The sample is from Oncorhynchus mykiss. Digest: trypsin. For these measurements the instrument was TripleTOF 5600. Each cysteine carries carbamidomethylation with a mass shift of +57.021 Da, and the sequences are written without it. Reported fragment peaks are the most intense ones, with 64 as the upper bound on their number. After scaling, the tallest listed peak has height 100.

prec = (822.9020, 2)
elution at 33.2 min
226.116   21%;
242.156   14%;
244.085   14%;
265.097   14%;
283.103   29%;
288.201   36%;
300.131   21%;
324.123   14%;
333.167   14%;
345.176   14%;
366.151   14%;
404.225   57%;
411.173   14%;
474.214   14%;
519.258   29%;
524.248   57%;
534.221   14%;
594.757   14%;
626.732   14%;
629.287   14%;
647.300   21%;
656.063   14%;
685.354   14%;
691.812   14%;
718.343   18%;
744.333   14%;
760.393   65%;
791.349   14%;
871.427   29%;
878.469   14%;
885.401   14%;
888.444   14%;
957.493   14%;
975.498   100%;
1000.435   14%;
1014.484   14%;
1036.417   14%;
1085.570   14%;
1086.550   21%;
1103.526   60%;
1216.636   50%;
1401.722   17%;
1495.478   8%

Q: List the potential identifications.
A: ENGQLQSQLQDTQR (almost certain)

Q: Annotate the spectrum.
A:
283.103,b3-H2O
300.131,NGQ internal
404.225,y3
519.258,y4
524.248,b5-H2O
647.300,y5
760.393,y6
871.427,y7-NH3
885.401,b8
888.444,y7
957.493,y8-H2O
975.498,y8
1103.526,y9
1216.636,y10
1401.722,y12

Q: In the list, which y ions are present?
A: y3, y4, y5, y6, y7, y8, y9, y10 and y12.

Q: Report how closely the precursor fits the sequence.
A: That is an error of +1.9 ppm, since the calculated m/z is 822.9004.